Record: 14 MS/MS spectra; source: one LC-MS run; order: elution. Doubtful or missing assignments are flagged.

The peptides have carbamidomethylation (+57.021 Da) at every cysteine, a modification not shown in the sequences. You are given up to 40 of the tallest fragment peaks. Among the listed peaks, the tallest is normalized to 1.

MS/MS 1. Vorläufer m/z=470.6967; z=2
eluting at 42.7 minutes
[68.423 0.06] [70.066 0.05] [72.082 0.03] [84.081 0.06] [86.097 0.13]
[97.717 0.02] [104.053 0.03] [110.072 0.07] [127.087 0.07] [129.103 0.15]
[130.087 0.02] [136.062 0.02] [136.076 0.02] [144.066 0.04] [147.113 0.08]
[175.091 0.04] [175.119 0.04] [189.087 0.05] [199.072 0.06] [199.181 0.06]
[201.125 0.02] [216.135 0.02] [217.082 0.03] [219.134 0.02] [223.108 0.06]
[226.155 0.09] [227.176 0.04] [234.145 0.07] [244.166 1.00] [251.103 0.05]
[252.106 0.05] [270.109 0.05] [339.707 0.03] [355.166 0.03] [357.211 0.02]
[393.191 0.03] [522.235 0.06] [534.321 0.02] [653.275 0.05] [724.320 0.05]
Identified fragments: y1 175.12, y3 393.19, y4 522.24, y5 653.28, b2 217.08, b2-H2O 199.07, b3-H2O 270.11, a2 189.09, imm. M 104.05
Hits:
- DTAMEMSR, fairly confident
Error: -0.2 ppm | Residues the ladder does not order: D1-T2, M6-S7

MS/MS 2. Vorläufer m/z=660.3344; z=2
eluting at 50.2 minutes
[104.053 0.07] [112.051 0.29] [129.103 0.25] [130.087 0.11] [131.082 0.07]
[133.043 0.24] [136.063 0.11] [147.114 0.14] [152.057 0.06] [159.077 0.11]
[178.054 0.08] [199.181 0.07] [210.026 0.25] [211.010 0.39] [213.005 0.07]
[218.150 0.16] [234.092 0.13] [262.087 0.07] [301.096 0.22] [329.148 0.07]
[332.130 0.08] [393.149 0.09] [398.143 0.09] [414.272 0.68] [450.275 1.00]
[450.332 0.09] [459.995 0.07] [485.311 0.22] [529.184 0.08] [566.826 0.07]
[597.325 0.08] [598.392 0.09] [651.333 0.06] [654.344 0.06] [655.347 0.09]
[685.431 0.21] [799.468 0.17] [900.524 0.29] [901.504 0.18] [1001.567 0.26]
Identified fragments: y1 147.11, y2 218.15, y4 414.27, y5 485.31, y6 598.39, y7 685.43, y8 799.47, y9 900.52, y10 1001.57, b2 159.08, y1-H2O 129.10, y1-NH3 130.09, b3-H2O 301.10, a2 131.08, p-H2O++ 651.33, int CT-CO 234.09, int CT 262.09, imm. C(cam) 133.04
Hits:
- ASCTTNSLAPVAK, confident
Error: -0.6 ppm | Residues the ladder does not order: A1-S2, P10-V11

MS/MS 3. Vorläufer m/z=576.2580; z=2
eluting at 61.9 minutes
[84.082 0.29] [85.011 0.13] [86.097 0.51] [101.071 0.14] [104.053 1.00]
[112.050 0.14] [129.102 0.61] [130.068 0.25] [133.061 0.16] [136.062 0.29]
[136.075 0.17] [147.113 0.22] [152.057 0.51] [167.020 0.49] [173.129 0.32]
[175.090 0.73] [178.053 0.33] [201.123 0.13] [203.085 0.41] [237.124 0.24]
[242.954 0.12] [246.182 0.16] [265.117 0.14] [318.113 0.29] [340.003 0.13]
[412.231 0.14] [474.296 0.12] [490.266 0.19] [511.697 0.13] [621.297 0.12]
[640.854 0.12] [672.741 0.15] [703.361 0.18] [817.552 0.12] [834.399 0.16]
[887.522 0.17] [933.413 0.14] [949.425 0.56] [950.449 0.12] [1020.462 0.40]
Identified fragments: y1 147.11, y2 246.18, y4 474.30, y6 703.36, y7 834.40, y8 949.43, y9 1020.46, b2 203.09, b3 318.11, y1-H2O 129.10, a2 175.09, imm. K-NH3 84.08, imm. M 104.05
Hits:
- MADMNN[Deamidated]EVVK, leaning
- MADMN[Deamidated]NEVVK, doubtful
Too few site-determining ions to place the modification firmly.

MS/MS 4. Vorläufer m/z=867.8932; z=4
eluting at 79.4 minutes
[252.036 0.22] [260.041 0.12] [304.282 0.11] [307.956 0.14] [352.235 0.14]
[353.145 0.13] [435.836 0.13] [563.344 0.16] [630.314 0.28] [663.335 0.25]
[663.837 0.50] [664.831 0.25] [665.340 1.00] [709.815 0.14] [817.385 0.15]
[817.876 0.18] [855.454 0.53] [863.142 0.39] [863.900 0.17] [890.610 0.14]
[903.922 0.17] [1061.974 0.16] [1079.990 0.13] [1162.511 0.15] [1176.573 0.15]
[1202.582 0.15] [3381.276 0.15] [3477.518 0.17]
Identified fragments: y5 630.31, y7 855.45, y10 1202.58, y12++ 709.82, y14++ 817.39, p-NH3++++ 863.14
Hits:
- QATSNDSLEAKAENDSTASQSEMSEPKPQEEK isolated at M+2, doubtful
- QVTSNDSSEAKAENDSTASQSEM[Oxidation]AEPKPQEEK, doubtful
- QATSNDSLEAKAENDSTASQ[Deamidated]SEMSEPKPQEEK isolated at M+1, doubtful
- QATSNDSLEAKAENDSTASQSEM[Oxidation]AEPKPQEEK isolated at M+2, doubtful

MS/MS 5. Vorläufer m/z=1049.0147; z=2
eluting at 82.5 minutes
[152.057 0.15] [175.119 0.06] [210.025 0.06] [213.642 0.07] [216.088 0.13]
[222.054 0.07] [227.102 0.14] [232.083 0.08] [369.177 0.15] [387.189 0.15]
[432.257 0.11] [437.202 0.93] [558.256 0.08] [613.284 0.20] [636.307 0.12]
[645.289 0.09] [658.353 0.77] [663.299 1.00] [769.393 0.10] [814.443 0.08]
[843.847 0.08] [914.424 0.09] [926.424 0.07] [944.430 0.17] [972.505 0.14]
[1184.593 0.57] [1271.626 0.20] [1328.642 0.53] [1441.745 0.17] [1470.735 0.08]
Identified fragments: y1 175.12, y4 432.26, y6 658.35, y8 814.44, y10 972.51, y12 1184.59, y13 1271.63, y13++ 636.31, y14 1328.64, y15 1441.75, b9 769.39, int PE 227.10, int ESVA 387.19
Hits:
- AAGSGPSQLGSPDSAGVPESVAR, fairly confident
Error: +0.7 ppm | Residues the ladder does not order: A1-Q8, P12-D13, S14-A15, G16-V17, P18-E19, S20-A22

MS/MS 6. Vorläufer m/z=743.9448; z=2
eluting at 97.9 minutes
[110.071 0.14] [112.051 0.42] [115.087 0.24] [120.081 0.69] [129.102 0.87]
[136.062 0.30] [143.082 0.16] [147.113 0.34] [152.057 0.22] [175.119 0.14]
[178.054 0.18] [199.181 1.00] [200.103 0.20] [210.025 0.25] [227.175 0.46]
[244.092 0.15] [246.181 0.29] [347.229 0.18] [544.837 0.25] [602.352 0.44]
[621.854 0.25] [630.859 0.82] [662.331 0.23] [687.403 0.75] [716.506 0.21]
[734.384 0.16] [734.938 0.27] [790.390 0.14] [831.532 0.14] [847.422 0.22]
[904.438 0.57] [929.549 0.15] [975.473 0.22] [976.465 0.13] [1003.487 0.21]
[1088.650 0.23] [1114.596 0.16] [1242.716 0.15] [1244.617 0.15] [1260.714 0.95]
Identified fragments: y1 147.11, y2 246.18, y3 347.23, y6 716.51, y7 831.53, y10++ 544.84, y11++ 602.35, y12 1260.71, y12++ 630.86, y13++ 687.40, b2 227.18, y1-H2O 129.10, y12-H2O 1242.72, y12-H2O++ 621.85, a2 199.18, p-H2O++ 734.94
Hits:
- ILGN[Deamidated]GSLDKKLTVK, confident
Error: -1.1 ppm | Residues the ladder does not order: G5-L7, K9-L11

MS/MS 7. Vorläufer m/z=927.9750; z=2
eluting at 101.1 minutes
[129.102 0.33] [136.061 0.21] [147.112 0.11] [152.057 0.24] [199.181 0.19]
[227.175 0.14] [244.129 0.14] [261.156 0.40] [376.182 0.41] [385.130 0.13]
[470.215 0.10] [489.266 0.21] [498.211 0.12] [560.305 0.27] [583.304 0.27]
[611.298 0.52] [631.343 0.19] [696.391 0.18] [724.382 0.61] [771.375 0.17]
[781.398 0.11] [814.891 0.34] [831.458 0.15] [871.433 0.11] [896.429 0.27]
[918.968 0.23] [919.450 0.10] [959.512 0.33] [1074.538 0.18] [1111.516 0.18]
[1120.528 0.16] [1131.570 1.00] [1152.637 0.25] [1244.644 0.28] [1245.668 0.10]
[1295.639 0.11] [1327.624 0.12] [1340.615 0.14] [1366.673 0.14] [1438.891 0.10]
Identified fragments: y1 147.11, y3 261.16, y4 376.18, y5 489.27, y6 560.31, y7 631.34, y9 831.46, y11 959.51, y12 1074.54, y13 1131.57, y14 1244.64, y16++ 771.38, y17++ 814.89, y18++ 871.43, b2 227.18, b5 611.30, b6 724.38, b7 781.40, b8 896.43, b11 1111.52, b13 1295.64, b14 1366.67, y1-H2O 129.10, y3-NH3 244.13, a2 199.18, a5 583.30, p-H2O++ 918.97, p-NH3++ 919.45, int SCH 385.13, int ISCH 498.21
Hits:
- IISCHIGN[Deamidated]GASIAAIDGGK, confident
Error: +2.6 ppm | Residues the ladder does not order: C4-H5, G9-A10

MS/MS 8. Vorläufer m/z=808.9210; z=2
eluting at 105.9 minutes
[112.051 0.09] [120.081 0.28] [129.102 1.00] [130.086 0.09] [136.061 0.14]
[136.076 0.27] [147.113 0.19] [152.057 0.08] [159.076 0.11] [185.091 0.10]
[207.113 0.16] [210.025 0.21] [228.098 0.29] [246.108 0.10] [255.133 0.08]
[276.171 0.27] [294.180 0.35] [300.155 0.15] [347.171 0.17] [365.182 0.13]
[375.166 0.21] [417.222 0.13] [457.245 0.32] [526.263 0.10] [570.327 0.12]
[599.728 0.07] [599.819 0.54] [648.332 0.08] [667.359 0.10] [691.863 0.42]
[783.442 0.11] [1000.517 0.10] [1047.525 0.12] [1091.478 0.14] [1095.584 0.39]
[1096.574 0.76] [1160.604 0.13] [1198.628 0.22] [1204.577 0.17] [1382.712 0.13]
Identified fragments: y1 147.11, y2 294.18, y3 457.25, y4 570.33, y6 783.44, y9 1096.57, b2 159.08, b3 246.11, b10 1047.53, b11 1160.60, y1-H2O 129.10, y1-NH3 130.09, y2-H2O 276.17, b3-H2O 228.10, b4-H2O 375.17, imm. F 120.08, imm. Y 136.08
Hits:
- ASSFKPTN[Deamidated]NVIYFK, fairly confident
Error: +1.8 ppm | Residues the ladder does not order: A1-S2, F4-K5, P6-N8, N9-V10

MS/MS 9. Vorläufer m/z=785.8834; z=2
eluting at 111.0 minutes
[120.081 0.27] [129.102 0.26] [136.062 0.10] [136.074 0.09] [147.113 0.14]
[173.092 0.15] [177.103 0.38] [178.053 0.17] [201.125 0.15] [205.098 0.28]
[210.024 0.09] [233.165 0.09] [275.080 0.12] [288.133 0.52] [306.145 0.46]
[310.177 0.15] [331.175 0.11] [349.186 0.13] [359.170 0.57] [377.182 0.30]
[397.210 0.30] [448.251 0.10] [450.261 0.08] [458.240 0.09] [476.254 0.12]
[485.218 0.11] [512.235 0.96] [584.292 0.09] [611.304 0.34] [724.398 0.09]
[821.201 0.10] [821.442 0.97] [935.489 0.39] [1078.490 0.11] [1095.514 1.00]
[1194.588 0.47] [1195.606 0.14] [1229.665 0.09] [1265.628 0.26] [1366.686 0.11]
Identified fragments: y1 147.11, y2 310.18, y3 397.21, y4 512.24, y5 611.30, y6 724.40, y7 821.44, y8 935.49, y9 1095.51, y10 1194.59, y11 1265.63, y12 1366.69, b2 205.10, b3 306.15, b4 377.18, b5 476.25, y1-H2O 129.10, y9-NH3 1078.49, b3-H2O 288.13, b4-H2O 359.17, b5-H2O 458.24, a2 177.10, a4 349.19, int TA 173.09, int CN 275.08, int CNPL 485.22, imm. F 120.08, imm. Y 136.07
Hits:
- GFTAVCNPLVN[Deamidated]SYK, confident
Error: +1.6 ppm | Residues the ladder does not order: G1-F2

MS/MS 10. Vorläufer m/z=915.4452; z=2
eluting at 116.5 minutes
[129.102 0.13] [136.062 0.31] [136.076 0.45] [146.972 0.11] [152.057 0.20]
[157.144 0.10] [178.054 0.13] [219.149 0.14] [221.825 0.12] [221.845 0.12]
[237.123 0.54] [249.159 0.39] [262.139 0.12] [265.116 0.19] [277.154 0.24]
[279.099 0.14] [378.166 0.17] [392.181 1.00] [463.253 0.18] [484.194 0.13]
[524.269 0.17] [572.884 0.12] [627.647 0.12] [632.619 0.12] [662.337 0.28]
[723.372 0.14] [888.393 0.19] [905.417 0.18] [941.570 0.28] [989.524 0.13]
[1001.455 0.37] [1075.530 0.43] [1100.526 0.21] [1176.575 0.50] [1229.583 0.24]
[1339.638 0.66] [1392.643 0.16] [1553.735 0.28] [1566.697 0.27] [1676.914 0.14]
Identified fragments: y2 262.14, y6 662.34, y8 905.42, y10 1075.53, y11 1176.58, y12 1339.64, y14 1553.74, b2 277.15, b3 392.18, y1-H2O 129.10, y8-NH3 888.39, a2 249.16, int YT-CO 237.12, int YT 265.12, int YD 279.10, int YDV 378.17, imm. Y 136.08
Hits:
- LYDVYTGIQN[Deamidated]GTLEDK, confident
Error: +1.5 ppm | Residues the ladder does not order: L1-Y2, G7-I8, Q9-N10, G11-E14, D15-K16

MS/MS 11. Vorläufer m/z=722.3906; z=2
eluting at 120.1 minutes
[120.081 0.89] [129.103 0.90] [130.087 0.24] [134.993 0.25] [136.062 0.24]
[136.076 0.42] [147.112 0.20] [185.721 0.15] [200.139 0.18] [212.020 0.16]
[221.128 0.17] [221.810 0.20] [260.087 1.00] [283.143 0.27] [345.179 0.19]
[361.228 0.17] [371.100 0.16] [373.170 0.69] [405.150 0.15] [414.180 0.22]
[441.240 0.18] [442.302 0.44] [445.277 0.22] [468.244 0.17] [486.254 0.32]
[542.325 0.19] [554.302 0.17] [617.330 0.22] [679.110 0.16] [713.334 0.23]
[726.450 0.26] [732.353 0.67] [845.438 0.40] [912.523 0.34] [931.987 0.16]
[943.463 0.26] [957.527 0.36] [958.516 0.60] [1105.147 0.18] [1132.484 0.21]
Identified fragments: y1 147.11, y5 445.28, y7 617.33, y8 732.35, y9 845.44, y10 958.52, b3 260.09, b4 373.17, b5 486.25, y1-H2O 129.10, y1-NH3 130.09, b5-H2O 468.24, a4 345.18
Hits:
- SGDLILLN[Deamidated]GDLGAGK, confident
Error: +3.4 ppm | Residues the ladder does not order: S1-D3, G9-D10, L11-G14

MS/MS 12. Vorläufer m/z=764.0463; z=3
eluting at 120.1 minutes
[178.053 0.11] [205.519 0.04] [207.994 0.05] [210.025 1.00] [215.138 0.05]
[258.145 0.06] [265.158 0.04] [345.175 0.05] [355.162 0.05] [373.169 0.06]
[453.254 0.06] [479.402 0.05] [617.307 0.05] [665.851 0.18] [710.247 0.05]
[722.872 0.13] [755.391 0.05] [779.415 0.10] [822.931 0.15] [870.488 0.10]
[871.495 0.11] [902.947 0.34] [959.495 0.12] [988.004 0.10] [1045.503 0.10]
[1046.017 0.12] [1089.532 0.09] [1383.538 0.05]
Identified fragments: y7++ 453.25, y11++ 665.85, y12++ 722.87, y13++ 779.42, y14++ 822.93, y15++ 902.95, y16++ 959.50, y17++ 988.00, b4 373.17, b4-H2O 355.16, int LT 215.14
Hits:
- LSN[Deamidated]GICSLNPNVDRLTLSCR, fairly confident
Error: -1.5 ppm | Residues the ladder does not order: L1-N3, P10-D13, R14-R20

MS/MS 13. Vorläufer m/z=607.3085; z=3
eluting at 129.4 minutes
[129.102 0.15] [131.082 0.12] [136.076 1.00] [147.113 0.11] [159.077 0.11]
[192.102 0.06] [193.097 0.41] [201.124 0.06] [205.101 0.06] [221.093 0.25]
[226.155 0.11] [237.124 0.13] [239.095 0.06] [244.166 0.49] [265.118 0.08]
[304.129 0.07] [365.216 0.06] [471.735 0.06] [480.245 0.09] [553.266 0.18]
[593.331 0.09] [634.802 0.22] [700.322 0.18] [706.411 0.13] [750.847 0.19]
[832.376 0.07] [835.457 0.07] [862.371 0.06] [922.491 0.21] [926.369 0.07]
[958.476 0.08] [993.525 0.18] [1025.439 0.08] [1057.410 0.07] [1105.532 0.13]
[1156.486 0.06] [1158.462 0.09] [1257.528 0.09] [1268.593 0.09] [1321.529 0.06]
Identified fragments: y1 147.11, y1-H2O 129.10, a2 201.12, imm. Y 136.08
Hits:
- LDTYHNTSTPNSAAKAK isolated at M+1, doubtful
- LDTYHNTSTPNASAKAK isolated at M+1, doubtful
More than one peptide fits the precursor and some of the fragments.

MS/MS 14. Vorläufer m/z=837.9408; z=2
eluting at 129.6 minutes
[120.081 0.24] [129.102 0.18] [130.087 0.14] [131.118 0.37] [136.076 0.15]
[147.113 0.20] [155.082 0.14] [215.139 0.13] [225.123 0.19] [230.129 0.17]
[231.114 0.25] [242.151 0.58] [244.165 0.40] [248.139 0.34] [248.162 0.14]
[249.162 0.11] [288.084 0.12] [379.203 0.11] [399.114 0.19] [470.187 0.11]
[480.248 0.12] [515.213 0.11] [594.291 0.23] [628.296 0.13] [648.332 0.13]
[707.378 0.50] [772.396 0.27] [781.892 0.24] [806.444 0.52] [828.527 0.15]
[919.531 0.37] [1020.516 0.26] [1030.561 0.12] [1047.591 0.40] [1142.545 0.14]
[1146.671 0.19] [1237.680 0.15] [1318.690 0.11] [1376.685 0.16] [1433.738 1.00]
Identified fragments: y1 147.11, y2 248.16, y3 379.20, y4 480.25, y5 594.29, y6 707.38, y7 806.44, y8 919.53, y9 1047.59, y10 1146.67, y12 1318.69, y13 1433.74, b2 242.15, b6 628.30, y1-H2O 129.10, y1-NH3 130.09, y9-NH3 1030.56, y14-H2O++ 772.40, b2-NH3 225.12, int N[Deamidated]GD 288.08
Hits:
- IQN[Deamidated]GDVQIVINTMTK, confident
Error: +0.7 ppm | Residues the ladder does not order: I1-Q2, G4-D5

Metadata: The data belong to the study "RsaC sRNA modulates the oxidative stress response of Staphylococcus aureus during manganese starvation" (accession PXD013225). Organism(s): Staphylococcus aureus. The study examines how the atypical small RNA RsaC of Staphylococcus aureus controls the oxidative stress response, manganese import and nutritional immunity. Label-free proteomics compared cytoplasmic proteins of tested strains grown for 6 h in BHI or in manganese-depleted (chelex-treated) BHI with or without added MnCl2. Sample conditions: material: cytoplasmic proteins; method: label-free nanoLC-MS/MS. Proteins were cut into peptides with trypsin.